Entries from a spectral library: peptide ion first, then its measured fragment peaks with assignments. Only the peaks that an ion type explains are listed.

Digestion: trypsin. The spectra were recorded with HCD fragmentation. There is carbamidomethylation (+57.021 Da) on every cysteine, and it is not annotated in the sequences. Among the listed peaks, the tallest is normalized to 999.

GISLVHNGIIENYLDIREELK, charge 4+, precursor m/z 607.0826
143.118	999	a2
147.113	192	y1
171.113	185	b2
173.128	181	int. IS-CO
185.165	67	int. LV-CO
201.123	185	int. IS
213.161	36	int. LV
215.138	75	int. IE-CO
226.082	43	int. EN-H2O
237.134	99	int. VH
243.134	72	int. IE
244.093	26	int. EN
252.110	99	int. HN
258.145	26	b3
260.197	189	y2
285.157	83	int. NGI
394.238	134	y6++
415.194	25	int. REE
422.215	50	int. HNGI
437.251	126	b9-H2O++
508.293	66	y8++
528.276	85	int. IREE
589.826	48	y9++
646.846	71	y10++
652.675	186	y16+++
674.381	69	y5
685.705	25	y17+++
693.404	59	a7
702.367	50	y11-H2O++
711.366	155	y11++
721.398	172	b7
752.404	151	y19+++
767.909	126	y12++
778.416	101	b8
787.466	267	y6
852.963	58	y14++
884.482	46	y7-H2O
885.472	41	y7-NH3
891.502	62	b9
902.490	258	y7
909.984	157	y15++
970.000	47	y16-NH3++
978.509	113	y16++
1015.579	175	y8
1178.635	122	y9
1292.680	101	y10
1421.736	82	y11
1534.801	45	y12
P(correct): 99%

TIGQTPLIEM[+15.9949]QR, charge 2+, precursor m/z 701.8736
143.118	22	int. IG-CO
171.114	19	int. IG
175.119	37	y1
183.149	26	int. PL-CO
186.087	193	int. GQ
187.144	999	a2
211.144	31	int. PL
212.102	34	int. QT-H2O
215.139	357	b2
230.113	36	int. QT
254.151	33	b3-H2O
269.125	86	int. GQT-H2O
272.160	36	b3
287.134	165	int. GQT
299.171	24	int. IGQ
303.177	23	y2
386.214	63	y3-CH4SO
400.219	80	b4
419.743	19	y7-CH4SO++
450.214	36	y3
451.741	154	y7++
483.259	19	b5-H2O
493.261	97	y8-H2O++
501.268	23	b5
502.266	93	y8++
515.259	71	y4-CH4SO
579.254	186	y4
628.342	61	y5-CH4SO
692.340	192	y5
805.425	28	y6
838.477	758	y7-CH4SO
902.474	990	y7
939.523	194	y8-CH4SO
1003.523	230	y8
1124.603	371	y10-CH4SO
1170.599	23	y10-H2O
1188.609	334	y10
P(correct): 99%

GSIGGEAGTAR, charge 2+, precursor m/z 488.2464
145.060	14	b2
158.091	10	y1-NH3
171.112	13	int. IG
173.127	43	int. SI-CO
175.119	113	y1
201.122	14	int. SI
240.132	49	b3-H2O
244.091	22	int. GGE
246.157	12	y2
258.143	16	b3
315.127	13	int. GGEA
404.224	113	y4
475.261	217	y5
604.302	88	y6
644.306	16	y7-NH3
661.325	260	y7
700.331	23	y8-H2O
701.324	19	y8-NH3
718.347	999	y8
P(correct): 99%

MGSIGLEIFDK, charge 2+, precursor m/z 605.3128
143.118	73	int. IG-CO
145.061	28	int. GS
147.113	142	y1
161.074	80	a2
171.113	125	int. IG
173.128	219	int. SI-CO
183.113	25	int. SI-H2O
189.069	369	b2
201.123	136	int. SI
240.134	96	int. GSI-H2O
243.134	87	int. LE
244.130	23	y2-H2O
258.091	304	b3-H2O
258.145	64	int. GSI
262.140	215	y2
263.102	19	int. FD
276.101	454	b3
300.155	275	int. GLE
315.167	20	int. GSIG
376.188	23	int. IFD
391.197	26	y3-H2O
409.208	543	y3
413.237	161	int. IGLE
502.281	26	y9-H2O++
522.294	269	y4
633.326	89	y5-H2O
651.333	202	y5
764.413	206	y6
821.439	999	y7
934.528	153	y8
1078.577	378	y10
P(correct): 99%